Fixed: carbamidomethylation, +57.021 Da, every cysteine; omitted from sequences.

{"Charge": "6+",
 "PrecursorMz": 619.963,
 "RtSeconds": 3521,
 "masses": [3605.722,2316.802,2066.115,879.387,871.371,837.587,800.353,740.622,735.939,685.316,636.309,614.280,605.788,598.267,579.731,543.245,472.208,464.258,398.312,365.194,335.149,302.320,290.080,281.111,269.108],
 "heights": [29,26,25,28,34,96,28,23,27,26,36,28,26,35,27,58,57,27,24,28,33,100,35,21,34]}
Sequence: INHVGDWGTQFGMLITHLTDMHPEIADAAAHCR
P(correct): 90%
Competing matches: none in contention
Elemental formula: C161H244N48O48S3
Backbone bonds with an ion: 11 of 32
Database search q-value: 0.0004
Measured neutral mass: 3713.734 Da
Residues whose order the peaks leave open: I1-H3, G5-D6, W7-H22, P23-I25, C32-R33
Fragment matches:
335.149 y2
472.208 y3
543.245 y4
614.280 y5
685.316 y6
800.353 y7
871.371 y8
605.788 y11++
365.194 b3
464.258 b4
636.309 b6
269.108 int(MH)

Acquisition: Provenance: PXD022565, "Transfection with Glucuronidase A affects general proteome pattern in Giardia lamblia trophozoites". This one is from Giardia duodenalis assemblage B. The sample: strain: WBC6; material: trophozoites; genotype: wild type (untransfected); medium: modified TYI-S-33. Proteins were proteolysed with trypsin. Spectra were recorded on Q Exactive HF using HCD fragmentation.